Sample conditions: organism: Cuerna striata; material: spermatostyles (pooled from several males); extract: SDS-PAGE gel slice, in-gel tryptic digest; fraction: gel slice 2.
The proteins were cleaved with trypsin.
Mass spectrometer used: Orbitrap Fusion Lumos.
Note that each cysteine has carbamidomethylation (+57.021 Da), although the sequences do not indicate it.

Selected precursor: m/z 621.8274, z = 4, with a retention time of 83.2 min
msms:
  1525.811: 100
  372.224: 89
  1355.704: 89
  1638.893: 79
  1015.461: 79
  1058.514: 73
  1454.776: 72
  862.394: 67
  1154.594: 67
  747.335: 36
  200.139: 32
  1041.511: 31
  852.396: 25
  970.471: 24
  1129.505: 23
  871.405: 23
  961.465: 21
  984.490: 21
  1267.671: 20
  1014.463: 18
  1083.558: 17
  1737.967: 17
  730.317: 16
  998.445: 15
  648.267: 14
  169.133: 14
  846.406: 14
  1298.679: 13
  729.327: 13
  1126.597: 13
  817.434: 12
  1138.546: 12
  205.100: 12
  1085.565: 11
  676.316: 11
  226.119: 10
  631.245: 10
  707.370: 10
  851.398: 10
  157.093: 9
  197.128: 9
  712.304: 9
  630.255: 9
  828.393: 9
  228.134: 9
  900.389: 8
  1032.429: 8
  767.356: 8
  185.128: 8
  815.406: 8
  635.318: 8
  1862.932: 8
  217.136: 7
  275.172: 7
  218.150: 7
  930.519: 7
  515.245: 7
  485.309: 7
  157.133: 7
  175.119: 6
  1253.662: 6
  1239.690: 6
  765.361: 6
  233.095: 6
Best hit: TMTAENVVIAVGGRPNYPEIPGAK
Chance of being right: 99%
PTMs: none
Calculated mass: 2483.2842 Da
Error: -1.5 ppm
Matched intensity: 50%
Bonds covered: 13 of 23
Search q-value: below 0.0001
Observed mass: 2483.280 Da
Residues the ladder does not order: T1-M2, T3-N6, G13-R14, P15-E19, A23-K24
Labelled peaks: 157.133 -> IA-CO internal; 185.128 -> IA internal; 200.139 -> y2-H2O+; 205.100 -> a2+; 218.150 -> y2+; 226.119 -> PGA internal; 228.134 -> AVG internal; 233.095 -> b2+; 275.172 -> y3+; 372.224 -> y4+; 485.309 -> y5+; 630.255 -> b6-H2O+; 631.245 -> b6-NH3+; 648.267 -> b6+; 729.327 -> b7-H2O+; 730.317 -> b7-NH3+; 747.335 -> b7+; 828.393 -> b8-H2O+; 846.406 -> b8+; 1085.565 -> y10+; 1126.597 -> y22++; 1298.679 -> y12+; 1355.704 -> y13+; 1454.776 -> y14+; 1525.811 -> y15+; 1638.893 -> y16+; 1737.967 -> y17+